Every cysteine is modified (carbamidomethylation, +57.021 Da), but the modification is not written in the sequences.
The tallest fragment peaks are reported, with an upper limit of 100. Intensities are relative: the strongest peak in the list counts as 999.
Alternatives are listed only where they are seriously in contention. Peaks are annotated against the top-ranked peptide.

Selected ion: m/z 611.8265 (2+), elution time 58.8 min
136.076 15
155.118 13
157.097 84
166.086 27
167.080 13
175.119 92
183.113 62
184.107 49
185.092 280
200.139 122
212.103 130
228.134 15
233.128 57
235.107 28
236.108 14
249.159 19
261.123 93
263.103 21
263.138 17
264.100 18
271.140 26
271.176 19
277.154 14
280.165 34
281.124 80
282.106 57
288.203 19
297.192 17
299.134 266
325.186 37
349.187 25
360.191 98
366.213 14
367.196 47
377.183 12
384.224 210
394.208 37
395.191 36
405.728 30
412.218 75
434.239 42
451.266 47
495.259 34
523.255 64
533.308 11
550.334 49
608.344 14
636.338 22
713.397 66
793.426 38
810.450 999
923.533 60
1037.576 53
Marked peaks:
175.119,y1
288.203,y2
451.266,y3
550.334,y4
713.397,y5
810.450,y6
405.728,y6^2
923.533,y7
1037.576,y8
185.092,b2
299.134,b3
412.218,b4
271.176,y2-NH3
434.239,y3-NH3
533.308,y4-NH3
793.426,y6-NH3
167.080,b2-H2O
281.124,b3-H2O
282.106,b3-NH3
394.208,b4-H2O
395.191,b4-NH3
157.097,a2
271.140,a3
384.224,a4
184.107,internal-PN-CO
200.139,internal-NI-CO
212.103,internal-PN
228.134,internal-NI
233.128,internal-PY-CO
249.159,internal-YI-CO
261.123,internal-PY
263.138,internal-YV
277.154,internal-YI
325.186,internal-PNI
360.191,internal-PYV
523.255,internal-PYVY
636.338,internal-PYVYI
136.076,imm(Y)
Best candidate: SPNIPYVYIR at M+1
Confidence: strong
Mods: none
Formula: C58H88N14O15
Calculated monoisotopic mass: 1220.6554 Da
Matched intensity: 90%
Protein match: 5-hydroxytryptamine receptor 3A (HTR3A, P46098)
Residues: 131-140
Protein's organism: Homo sapiens
Observed mass: 1221.638 Da (M+1 peak)
Order taken from the database: S1-P2

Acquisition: In terms of species, the sample is from Homo sapiens. Protease: trypsin. The technique used to fragment the peptides was HCD.